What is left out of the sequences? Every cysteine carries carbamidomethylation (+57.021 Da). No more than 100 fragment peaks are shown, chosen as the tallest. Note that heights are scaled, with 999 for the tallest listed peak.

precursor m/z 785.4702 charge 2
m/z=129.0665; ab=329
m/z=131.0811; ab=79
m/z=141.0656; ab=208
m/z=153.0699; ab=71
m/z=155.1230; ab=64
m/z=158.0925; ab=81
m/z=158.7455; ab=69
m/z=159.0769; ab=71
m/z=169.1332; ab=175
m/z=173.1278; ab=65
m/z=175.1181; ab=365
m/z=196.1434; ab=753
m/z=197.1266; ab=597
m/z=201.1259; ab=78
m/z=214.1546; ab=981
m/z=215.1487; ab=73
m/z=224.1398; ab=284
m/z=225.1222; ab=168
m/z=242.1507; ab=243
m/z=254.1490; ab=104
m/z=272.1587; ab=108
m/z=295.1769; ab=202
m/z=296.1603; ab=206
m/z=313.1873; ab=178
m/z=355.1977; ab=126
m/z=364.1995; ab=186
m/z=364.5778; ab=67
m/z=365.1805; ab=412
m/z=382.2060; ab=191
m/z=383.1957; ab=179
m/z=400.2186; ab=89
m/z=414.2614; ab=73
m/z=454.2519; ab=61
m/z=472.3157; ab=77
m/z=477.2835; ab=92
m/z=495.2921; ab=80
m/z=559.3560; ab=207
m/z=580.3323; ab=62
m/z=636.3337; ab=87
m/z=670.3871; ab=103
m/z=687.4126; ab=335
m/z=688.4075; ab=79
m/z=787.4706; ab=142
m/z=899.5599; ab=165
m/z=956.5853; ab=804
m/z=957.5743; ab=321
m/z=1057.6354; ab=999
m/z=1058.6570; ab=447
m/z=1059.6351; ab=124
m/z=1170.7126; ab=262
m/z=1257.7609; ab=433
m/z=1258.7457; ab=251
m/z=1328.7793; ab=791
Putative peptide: QIASLTGLVQSALLR, almost certain
PTMs: none | Molecular formula: C69H124N20O21 | Calculated monoisotopic mass: 1568.9250 Da | Matched intensity: 62% | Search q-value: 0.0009 | Source protein: SRC kinase signaling inhibitor 1 (Srcin1, Q9QWI6) | Location: 642-656 | Species: Mus musculus | Observed mass: 1568.926 Da
Peaks accounted for: 131.0811 internal-AS-CO, 141.0656 internal-AS-H2O, 158.0925 y1-NH3, 159.0769 internal-AS, 175.1181 y1, 214.1546 a2, 224.1398 b2-H2O, 225.1222 b2-NH3, 242.1507 b2, 254.1490 internal-IAS-H2O, 272.1587 internal-IAS, 295.1769 b3-H2O, 296.1603 b3-NH3, 313.1873 b3, 382.2060 b4-H2O, 383.1957 b4-NH3, 400.2186 b4, 472.3157 y4, 495.2921 b5-H2O, 559.3560 y5, 670.3871 y6-NH3, 687.4126 y6, 899.5599 y8, 956.5853 y9, 1057.6354 y10, 1170.7126 y11, 1257.7609 y12, 1328.7793 y13

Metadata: This one is from Mus musculus. Recorded for this sample: material: cerebral cortex; genotype: 14-3-3θ S232D knock-in; sex: male; time: 3 months of age; extract: anti-14-3-3θ immunoprecipitation. Digestion of the proteins employed trypsin. Fragmentation by HCD; spectra measured on LTQ Orbitrap Velos.